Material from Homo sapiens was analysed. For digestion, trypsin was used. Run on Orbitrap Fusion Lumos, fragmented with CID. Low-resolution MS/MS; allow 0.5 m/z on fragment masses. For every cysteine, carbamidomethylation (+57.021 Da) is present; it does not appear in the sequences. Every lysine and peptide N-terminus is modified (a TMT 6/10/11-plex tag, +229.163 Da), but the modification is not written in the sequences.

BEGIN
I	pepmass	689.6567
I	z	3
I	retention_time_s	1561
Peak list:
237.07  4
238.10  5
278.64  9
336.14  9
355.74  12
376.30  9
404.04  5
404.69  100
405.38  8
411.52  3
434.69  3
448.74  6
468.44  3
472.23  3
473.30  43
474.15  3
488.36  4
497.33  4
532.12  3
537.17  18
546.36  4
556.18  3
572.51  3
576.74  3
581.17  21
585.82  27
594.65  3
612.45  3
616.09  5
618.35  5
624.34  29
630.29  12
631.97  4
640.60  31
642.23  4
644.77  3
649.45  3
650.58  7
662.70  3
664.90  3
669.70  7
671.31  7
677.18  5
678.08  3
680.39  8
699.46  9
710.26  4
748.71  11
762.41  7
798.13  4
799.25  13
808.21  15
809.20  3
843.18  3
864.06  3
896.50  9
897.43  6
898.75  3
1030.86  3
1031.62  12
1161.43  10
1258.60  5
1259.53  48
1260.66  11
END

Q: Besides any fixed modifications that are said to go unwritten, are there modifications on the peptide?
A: Yes, it carries phosphorylation on S6 and phosphorylation on T13.

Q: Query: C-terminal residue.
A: Lysine, symbol K.

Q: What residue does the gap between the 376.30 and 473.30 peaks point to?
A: A gap of 97.00 fits proline (P), residue mass 97.05.

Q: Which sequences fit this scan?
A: QEAGDS(ph)PPPAPGT(ph)PK [99%]

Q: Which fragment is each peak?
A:
* 278.64 = y(3)-H3PO4^2
* 355.74 = y(5)-H3PO4^2
* 376.30 = y(1)
* 404.69 = y(5)^2
* 448.74 = b(7)-H3PO4^2
* 473.30 = y(2)
* 474.15 = y(2) M+1
* 488.36 = y(8)-H3PO4^2
* 497.33 = b(8)-H3PO4^2
* 581.17 = b(10)-H3PO4^2
* 585.82 = y(9)^2 or b(9)-H2O^2
* 630.29 = b(10)^2 or b(11)-H3PO4^2
* 748.71 = b(13)-H3PO4^2
* 799.25 = b(6)-H3PO4
* 808.21 = y(5)
* 809.20 = y(5) M+1
* 896.50 = b(7)-H3PO4
* 1161.43 = b(10)-H3PO4
* 1258.60 = b(11)-H3PO4
* 1259.53 = b(10)
* 1260.66 = b(10) M+1